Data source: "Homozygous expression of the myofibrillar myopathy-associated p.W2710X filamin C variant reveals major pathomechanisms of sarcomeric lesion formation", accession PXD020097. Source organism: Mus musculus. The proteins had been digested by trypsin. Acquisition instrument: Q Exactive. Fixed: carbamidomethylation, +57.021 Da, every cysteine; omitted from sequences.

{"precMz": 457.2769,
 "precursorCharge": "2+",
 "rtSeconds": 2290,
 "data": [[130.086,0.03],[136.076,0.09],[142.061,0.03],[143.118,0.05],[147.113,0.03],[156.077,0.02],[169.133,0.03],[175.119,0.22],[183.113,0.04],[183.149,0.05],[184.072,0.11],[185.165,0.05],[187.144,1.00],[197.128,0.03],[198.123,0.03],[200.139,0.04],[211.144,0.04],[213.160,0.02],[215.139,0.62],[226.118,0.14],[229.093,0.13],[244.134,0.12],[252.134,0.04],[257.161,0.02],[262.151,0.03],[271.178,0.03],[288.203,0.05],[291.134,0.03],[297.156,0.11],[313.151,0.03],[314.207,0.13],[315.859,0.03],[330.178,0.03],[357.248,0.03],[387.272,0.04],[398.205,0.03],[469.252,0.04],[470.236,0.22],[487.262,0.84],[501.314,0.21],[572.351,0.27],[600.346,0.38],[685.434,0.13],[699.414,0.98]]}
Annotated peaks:
- a2, 187.14
- y6, 699.41
- y4, 487.26
- b2, 215.14
- y5, 600.35
- y4-NH3, 470.24
- y1, 175.12
- int(PQ), 226.12
- b3, 314.21
- y4 2+, 244.13
- int(LV-CO), 185.17
- int(IP-CO), 183.15
- int(IP), 211.14
- y4-H2O, 469.25
- y2, 262.15
- int(PQS), 313.15
- int(PQ-CO), 198.12
- b2-H2O, 197.13
- int(LV), 213.16
Putative IDs:
* TLVIPQSR	98%
PTMs: none
Calculated monoisotopic mass: 912.5393 Da
Backbone bonds with an ion: 5 of 7
Source protein: Titin (Ttn, A2ASS6)
Location: 17969-17976
Protein's organism: Mus musculus
Measured neutral mass: 912.539 Da
Stretches of unproven order: T1-L2, P5-Q6